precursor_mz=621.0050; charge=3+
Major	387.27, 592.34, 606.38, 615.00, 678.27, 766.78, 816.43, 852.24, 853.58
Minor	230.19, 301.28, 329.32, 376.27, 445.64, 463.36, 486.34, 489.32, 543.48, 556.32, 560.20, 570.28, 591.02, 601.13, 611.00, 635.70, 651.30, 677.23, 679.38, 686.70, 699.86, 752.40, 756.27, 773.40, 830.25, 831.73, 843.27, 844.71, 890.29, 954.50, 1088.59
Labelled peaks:
ion	m/z
a(1)	301.28
b(1)	329.32
y(1)	376.27
b(5)(2+)	387.27
y(6)(2+)	445.64
y(2)	463.36
b(7)(2+)	486.34
b(2)	489.32
b(3)	560.20
b(9)(2+)	592.34
parent-H2O(3+)	615.00
y(4)	678.27
y(4) iso1	679.38
b(11)(2+)	699.86
b(5)-NH3	756.27
y(12)(2+)	766.78
b(5)	773.40
y(6)	890.29
b(7)-NH3	954.50
y(8)	1088.59
Proposed sequence: [+229.1629]-VC[+57.0215]AGRPTPDSQSK[+229.1629], probability 99%
Modifications: a TMT 6/10/11-plex tag on the N-terminus, carbamidomethylation on C2 and a TMT 6/10/11-plex tag on K13
Mass error: +0.1 ppm
Share of listed intensity explained: 58%
Bond coverage: 8 of 12
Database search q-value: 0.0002
From protein: Synaptojanin-1 (Synj1, Q8CHC4)
Protein's organism: Mus musculus
Residues whose order the peaks leave open: G4-R5, P6-T7, P8-D9, S10-Q11

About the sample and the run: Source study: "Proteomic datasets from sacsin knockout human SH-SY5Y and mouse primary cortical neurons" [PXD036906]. Sample organism: Mus musculus. For digestion, trypsin was used. Tandem mass spectra were obtained by CID. Fragment tolerance: 0.5 m/z.